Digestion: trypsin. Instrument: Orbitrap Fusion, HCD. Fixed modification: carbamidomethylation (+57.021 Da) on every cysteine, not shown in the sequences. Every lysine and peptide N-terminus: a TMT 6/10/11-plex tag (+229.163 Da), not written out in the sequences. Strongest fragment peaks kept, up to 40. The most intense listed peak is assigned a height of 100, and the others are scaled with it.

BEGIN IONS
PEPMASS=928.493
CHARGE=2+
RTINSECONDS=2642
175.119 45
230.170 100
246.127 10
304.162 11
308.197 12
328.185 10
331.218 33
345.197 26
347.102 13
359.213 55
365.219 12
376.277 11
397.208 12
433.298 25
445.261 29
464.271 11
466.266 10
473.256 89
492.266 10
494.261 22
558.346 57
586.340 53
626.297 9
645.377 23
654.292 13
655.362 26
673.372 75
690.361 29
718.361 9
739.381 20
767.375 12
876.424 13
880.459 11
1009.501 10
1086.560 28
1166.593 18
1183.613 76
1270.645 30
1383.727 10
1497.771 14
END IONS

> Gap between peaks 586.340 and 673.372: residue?
gap=87.032; residue=serine (S); residue mass=87.032

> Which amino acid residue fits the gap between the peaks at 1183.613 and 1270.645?
A residue mass of 87.032, that of serine (S), matches the observed gap of 87.032.

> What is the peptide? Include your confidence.
ENLSPPLGECLLER (99%)

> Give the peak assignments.
175.119 is y1; 230.170 is whole tag; 304.162 is y2; 308.197 is PPL internal; 331.218 is a1; 347.102 is GEC internal; 359.213 is b1; 365.219 is PPLG internal; 397.208 is PLGE internal; 445.261 is a2; 473.256 is b2; 494.261 is PPLGE internal; 558.346 is a3; 586.340 is b3; 645.377 is a4; 654.292 is PPLGEC internal; 655.362 is b4-H2O; 673.372 is b4; 690.361 is y5; 876.424 is y7; 1086.560 is y9; 1166.593 is y10-NH3; 1183.613 is y10; 1270.645 is y11; 1383.727 is y12; 1497.771 is y13

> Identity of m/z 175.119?
m/z 175.119 is due to y1, that is, the last residue (R), charge 1+.

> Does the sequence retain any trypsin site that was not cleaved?
None present.

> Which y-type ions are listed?
y1, y2, y5, y7, y9, y10, y11, y12 and y13.

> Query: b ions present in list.
b1, b2, b3 and b4.